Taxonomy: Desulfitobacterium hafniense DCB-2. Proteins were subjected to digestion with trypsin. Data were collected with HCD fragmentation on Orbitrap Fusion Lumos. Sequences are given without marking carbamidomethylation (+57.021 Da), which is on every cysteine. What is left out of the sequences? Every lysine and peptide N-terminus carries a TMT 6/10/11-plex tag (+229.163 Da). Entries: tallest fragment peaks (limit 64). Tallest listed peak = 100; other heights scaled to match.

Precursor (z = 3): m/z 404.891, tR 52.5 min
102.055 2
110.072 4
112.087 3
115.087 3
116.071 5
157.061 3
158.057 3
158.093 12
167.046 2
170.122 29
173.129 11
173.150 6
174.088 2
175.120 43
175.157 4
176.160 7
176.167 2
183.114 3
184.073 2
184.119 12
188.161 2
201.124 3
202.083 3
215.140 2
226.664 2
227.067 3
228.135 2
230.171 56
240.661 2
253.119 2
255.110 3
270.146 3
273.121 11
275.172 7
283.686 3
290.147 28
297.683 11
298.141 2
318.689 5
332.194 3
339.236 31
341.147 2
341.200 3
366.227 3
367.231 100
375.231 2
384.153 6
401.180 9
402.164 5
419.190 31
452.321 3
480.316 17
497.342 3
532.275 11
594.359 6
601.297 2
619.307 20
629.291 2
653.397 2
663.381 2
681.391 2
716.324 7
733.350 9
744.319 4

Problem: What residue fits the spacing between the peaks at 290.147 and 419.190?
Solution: The gap comes to 129.043. The residue that fits is glutamate (E), residue mass 129.043.

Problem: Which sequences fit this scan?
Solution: HLNSLEDR
ID confidence: 0.99

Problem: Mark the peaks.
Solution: 175.120: y1, 290.147: y2, 419.190: y3, 532.275: y4, 619.307: y5, 733.350: y6, 367.231: b1, 184.119: b1++, 480.316: b2, 240.661: b2++, 594.359: b3, 297.683: b3++, 681.391: b4, 341.200: b4++, 158.093: y1-NH3, 273.121: y2-NH3, 401.180: y3-H2O, 402.164: y3-NH3, 601.297: y5-H2O, 716.324: y6-NH3, 663.381: b4-H2O, 332.194: b4-H2O++, 339.236: a1, 452.321: a2, 653.397: a4, 173.129: int SL-CO, 174.088: int NS-CO, 183.114: int SL-H2O, 184.073: int NS-H2O, 201.124: int SL, 202.083: int NS, 228.135: int LN, 102.055: imm E, 110.072: imm H, 112.087: imm R-NH3, 230.171: tag ion